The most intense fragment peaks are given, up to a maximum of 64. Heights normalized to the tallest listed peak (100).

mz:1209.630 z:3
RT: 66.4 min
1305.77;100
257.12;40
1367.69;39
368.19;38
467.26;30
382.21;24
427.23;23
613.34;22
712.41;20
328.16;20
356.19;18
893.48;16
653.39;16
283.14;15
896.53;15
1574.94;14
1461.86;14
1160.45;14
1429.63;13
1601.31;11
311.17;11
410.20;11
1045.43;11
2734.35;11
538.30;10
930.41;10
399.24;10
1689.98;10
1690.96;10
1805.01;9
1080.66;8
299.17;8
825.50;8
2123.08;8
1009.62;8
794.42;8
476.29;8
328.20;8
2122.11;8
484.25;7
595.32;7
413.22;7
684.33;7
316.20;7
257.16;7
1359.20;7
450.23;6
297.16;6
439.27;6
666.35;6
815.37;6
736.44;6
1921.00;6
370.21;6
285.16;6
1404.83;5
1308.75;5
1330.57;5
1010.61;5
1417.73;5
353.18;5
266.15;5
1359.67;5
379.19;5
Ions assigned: y4 476.29 | y5 +H 613.34 | y6 +V 712.41 | y7 +I 825.50 | y8 +A 896.53 | y9 +L 1009.62 | y10 +A 1080.66 | y12 +PQ 1305.77 | y12++ 653.39 | y13 +V 1404.83 | y14 +G 1461.86 | y15 +L 1574.94 | y16 +D 1689.98 | y17 +D 1805.01 | y20 +AMD 2122.11 | y26 2734.35 | y26++ 1367.69 | b3 +AGQ 257.12 | b4 +V 356.19 | b5 +A 427.23 | b7 +PA 595.32 | b8 +A 666.35 | b9 +Q 794.42 | b10 +V 893.48 | y2-NH3 257.16 | y26-NH3++ 1359.20 | b5-NH3 410.20 | a4 328.20 | a5 399.24 | internal PPA 266.15 | internal GQV 285.16 | internal PQA 297.16 | internal QVA 299.17 | internal APAA 311.17 | internal PAAQ 368.19 | internal AAQV 370.21 | internal GVPQ 382.21 | internal PPAF 413.22 | internal PAAQV 467.26 | internal PPAFA 484.25
Potential peptides: {"AGQVAPAAQVPPAFAEAMDDDLGVPQALAIVHTTVR": "near certain, 99%"}
Mods: none | Molecular formula: C160H256N44O50S | Explained intensity: 76% | Bond coverage: 21 of 35 | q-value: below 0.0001 | Neutral mass: 3625.868 Da

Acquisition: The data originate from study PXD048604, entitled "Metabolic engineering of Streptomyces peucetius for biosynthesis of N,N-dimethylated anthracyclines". Sample from Streptomyces peucetius subsp. caesius. Enzymatic digestion was performed using trypsin. How were the spectra acquired? On Q Exactive HF, using HCD.